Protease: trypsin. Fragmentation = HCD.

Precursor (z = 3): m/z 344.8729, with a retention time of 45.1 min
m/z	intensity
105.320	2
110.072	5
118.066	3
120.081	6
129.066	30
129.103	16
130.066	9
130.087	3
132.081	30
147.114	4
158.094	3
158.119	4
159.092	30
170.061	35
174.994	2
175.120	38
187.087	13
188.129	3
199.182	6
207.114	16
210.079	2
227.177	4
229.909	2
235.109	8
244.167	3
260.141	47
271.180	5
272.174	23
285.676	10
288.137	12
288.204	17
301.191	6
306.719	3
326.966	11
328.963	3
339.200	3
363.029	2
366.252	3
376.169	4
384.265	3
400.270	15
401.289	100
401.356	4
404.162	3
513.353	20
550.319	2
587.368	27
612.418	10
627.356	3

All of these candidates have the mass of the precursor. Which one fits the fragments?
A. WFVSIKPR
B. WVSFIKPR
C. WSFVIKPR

Which one? C, WSFVIKPR. Counting the matched b and y ions gives 4 for A, 4 for B and 6 for C.

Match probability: 99%
Peak annotations:
* 120.081 = imm F
* 158.094 = y1-17
* 159.092 = imm W
* 175.120 = y1
* 272.174 = y2
* 306.719 = y5^2
* 339.200 = precursor-17^3
* 400.270 = y3
* 513.353 = y4
* 612.418 = y5